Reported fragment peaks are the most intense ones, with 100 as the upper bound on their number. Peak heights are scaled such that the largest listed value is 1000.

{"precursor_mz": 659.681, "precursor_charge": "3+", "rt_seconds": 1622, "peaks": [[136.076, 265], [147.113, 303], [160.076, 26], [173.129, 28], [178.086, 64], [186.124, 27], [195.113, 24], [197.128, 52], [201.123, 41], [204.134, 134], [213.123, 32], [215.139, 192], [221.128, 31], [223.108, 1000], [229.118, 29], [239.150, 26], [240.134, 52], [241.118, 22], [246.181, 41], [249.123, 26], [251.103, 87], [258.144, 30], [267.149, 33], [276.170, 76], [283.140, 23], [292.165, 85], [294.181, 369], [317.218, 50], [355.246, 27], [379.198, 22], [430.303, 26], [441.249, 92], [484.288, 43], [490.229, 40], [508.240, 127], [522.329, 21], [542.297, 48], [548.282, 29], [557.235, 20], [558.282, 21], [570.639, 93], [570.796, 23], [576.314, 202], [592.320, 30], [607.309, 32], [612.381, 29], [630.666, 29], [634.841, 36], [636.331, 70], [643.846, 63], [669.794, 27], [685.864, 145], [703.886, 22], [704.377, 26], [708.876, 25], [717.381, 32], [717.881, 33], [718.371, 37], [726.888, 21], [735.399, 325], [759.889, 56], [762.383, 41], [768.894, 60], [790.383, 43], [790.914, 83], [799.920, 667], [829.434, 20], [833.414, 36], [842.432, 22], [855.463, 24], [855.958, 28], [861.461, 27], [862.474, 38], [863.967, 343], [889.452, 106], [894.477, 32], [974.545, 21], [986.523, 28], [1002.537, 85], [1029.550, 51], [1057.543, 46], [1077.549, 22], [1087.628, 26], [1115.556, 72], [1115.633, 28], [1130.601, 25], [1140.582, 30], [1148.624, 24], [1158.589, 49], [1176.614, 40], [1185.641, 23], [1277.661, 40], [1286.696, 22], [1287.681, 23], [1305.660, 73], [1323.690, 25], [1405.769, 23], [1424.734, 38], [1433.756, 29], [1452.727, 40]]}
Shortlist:
1) SYKEVVRPGQAGYTFFK [0.99]
Modified residues: none
Share of listed intensity explained: 68%
Bonds covered: 13 of 16
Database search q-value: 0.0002
Protein match: Chorismate synthase (aroC, A3DDD8)
Residues: 115-131
Organism: Acetivibrio thermocellus
Precursor neutral mass: 1976.021 Da
Marked peaks:
* 147.113 = y1
* 294.181 = y2
* 441.249 = y3
* 221.128 = y3²⁺
* 542.297 = y4
* 762.383 = y6
* 833.414 = y7
* 1115.556 = y10
* 558.282 = y10²⁺
* 636.331 = y11²⁺
* 685.864 = y12²⁺
* 735.399 = y13²⁺
* 799.920 = y14²⁺
* 863.967 = y15²⁺
* 576.314 = y15³⁺
* 630.666 = y16³⁺
* 251.103 = b2
* 379.198 = b3
* 508.240 = b4
* 607.309 = b5
* 862.474 = b7
* 718.371 = b13²⁺
* 768.894 = b14²⁺
* 842.432 = b15²⁺
* 276.170 = y2-H2O
* 726.888 = y13-NH3²⁺
* 790.914 = y14-H2O²⁺
* 490.229 = b4-H2O
* 759.889 = b14-H2O²⁺
* 223.108 = a2
* 201.123 = internal EV-CO
* 229.118 = internal EV
* 240.134 = internal KE-H2O
* 249.123 = internal TF
* 258.144 = internal KE
* 283.140 = internal PGQ
* 292.165 = internal YK
* 355.246 = internal VVR
* 484.288 = internal EVVR
* 136.076 = immonium Y

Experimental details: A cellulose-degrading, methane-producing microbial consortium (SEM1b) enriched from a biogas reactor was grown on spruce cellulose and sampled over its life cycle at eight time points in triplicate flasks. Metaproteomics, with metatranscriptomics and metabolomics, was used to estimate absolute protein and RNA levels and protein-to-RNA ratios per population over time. Sample conditions: organism: SEM1b microbial consortium (Ruminiclostridium thermocellum, Coprothermobacter proteolyticus, Methanothermobacter thermautotrophicus and others); material: cells from culture; medium: spruce cellulose medium; time: 23 h. Cleaved with trypsin. Mass spectrometer: Q Exactive. Fragmentation method: HCD.